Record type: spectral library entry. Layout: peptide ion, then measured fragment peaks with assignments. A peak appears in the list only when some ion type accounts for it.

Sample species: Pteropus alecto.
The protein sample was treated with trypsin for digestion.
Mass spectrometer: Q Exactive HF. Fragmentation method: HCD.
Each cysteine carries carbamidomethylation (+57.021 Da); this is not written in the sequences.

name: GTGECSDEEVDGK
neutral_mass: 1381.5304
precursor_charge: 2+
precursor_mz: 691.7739
mz: [129.103,130.087,131.082,133.043,141.066,147.113,159.077,187.071,198.088,204.134,319.161,418.230,492.141,791.346,878.374,1038.400]
RelativeIntensity: [71,24,39,52,47,29,65,56,46,84,100,39,20,30,67,69]
ann: ["y1-H2O","y1-NH3","a2","Imm-C(cam)","b2-H2O","y1","b2","internal GE","b3-H2O","y2","y3","y4","internal ECSD","y7","y8","y9"]
ID confidence: firm

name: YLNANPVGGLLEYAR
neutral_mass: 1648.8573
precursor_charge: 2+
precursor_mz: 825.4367
mz: [136.076,158.092,175.119,186.087,212.103,228.134,249.159,277.155,300.128,341.219,391.198,409.220,462.234,537.797,538.259,559.248,821.445,878.471,977.547,1074.594,1188.639,1259.667,1373.708]
RelativeIntensity: [58,8,10,21,7,9,31,17,7,5,17,6,8,6,4,4,9,26,8,100,20,10,6]
ann: ["Imm-Y","y1-NH3","y1","internal NA","internal NP","internal LN","a2","b2","internal NAN","internal GGLL","b3","y3","b4","y10++","y4","b5-NH3","y7","y8","y9","y10","y11","y12","y13"]
ID confidence: firm

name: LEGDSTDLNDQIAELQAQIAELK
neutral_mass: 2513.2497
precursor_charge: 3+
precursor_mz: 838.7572
mz: [101.071,102.055,129.102,130.086,147.113,185.128,200.103,201.087,215.139,225.123,230.077,242.150,243.133,244.093,260.197,313.187,314.170,328.162,358.135,371.230,389.240,415.182,460.276,573.361,701.419,718.289,772.455,831.367,883.490,900.518,1013.599,1060.443,1142.643,1188.502,1213.679]
RelativeIntensity: [38,21,30,27,51,29,36,75,60,18,21,39,50,27,55,25,39,17,23,31,34,21,62,35,32,37,100,18,38,57,48,22,38,53,63]
ann: ["Imm-Q","Imm-E","y1-H2O","y1-NH3","y1","internal IA","internal QA","internal AE","a2","b2-H2O","internal ND","internal QI","b2","internal DQ","y2","internal QIA","internal IAE","internal QAQ","internal NDQ","y3-H2O","y3","b4","y4","y5","y6","b7","y7","b8","y8-NH3","y8","y9","b10","y10","b11","y11"]
ID confidence: firm